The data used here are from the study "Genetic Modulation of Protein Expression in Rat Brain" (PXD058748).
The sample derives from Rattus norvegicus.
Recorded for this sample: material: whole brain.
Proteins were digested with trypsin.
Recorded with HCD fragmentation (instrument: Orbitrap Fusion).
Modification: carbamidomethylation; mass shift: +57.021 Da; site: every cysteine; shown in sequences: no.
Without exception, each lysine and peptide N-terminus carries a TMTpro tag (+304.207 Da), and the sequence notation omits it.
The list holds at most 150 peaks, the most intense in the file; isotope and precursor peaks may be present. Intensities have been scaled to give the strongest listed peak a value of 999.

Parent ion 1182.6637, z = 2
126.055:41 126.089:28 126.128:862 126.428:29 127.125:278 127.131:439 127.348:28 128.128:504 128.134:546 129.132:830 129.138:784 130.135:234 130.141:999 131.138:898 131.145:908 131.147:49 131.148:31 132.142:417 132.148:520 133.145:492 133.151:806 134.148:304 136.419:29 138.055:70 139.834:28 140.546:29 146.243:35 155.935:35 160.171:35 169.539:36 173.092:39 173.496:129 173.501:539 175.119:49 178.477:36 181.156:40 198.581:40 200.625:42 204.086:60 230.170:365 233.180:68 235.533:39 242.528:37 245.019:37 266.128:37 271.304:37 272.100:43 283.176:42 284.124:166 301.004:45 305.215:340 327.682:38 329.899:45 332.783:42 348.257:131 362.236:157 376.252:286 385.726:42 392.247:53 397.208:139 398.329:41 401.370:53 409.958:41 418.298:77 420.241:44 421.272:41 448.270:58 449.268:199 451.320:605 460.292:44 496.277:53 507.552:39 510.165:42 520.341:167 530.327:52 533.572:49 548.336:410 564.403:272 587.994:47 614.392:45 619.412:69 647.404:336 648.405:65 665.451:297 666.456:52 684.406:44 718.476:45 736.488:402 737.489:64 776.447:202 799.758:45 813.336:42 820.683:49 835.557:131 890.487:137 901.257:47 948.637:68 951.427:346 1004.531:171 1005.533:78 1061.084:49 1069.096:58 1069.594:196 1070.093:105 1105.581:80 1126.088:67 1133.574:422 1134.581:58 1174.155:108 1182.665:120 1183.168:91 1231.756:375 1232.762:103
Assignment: GSVVENNEPGELVATLK - 99%
Modifications: only the fixed ones; Mass error: -2.7 ppm; Precursor neutral mass: 2363.313 Da; Stretches of unproven order: P9-E11
Assigned peaks: 130.141 = tag reporter | 131.145 = tag reporter | 131.138 = tag reporter | 126.128 = tag reporter | 129.132 = tag reporter | 133.151 = tag reporter | 129.138 = tag reporter | 451.320 = y1 | 128.134 = tag reporter | 132.148 = tag reporter | 128.128 = tag reporter | 133.145 = tag reporter | 127.131 = tag reporter | 1133.574 = b8 | 132.142 = tag reporter | 548.336 = b3 | 736.488 = y4 | 1231.756 = y9 | 305.215 = intact tag | 647.404 = b4 | 134.148 = tag reporter | 665.451 = y3 | 127.125 = tag reporter | 564.403 = y2 | 130.135 = tag reporter | 776.447 = b5 | 449.268 = b2 | 1004.531 = b7 | 520.341 = a3 | 284.124 = int. EPG | 362.236 = b1 | 397.208 = int. PGEL | 890.487 = b6 | 835.557 = y5 | 1182.665 = prec++ | 1174.155 = prec-NH3++ | 1232.762 = y9 13C | 1183.168 = prec++ 13C | 1105.581 = a8 | 1005.533 = b7 13C | 619.412 = a4 | 948.637 = y6 | 648.405 = b4 13C | 737.489 = y4 13C | 1134.581 = b8 13C | 496.277 = int. PGELV | 530.327 = b3-H2O | 666.456 = y3 13C | 131.147 = tag reporter | 718.476 = y4-H2O | 421.272 = a2 | 173.092 = int. AT | 131.148 = tag reporter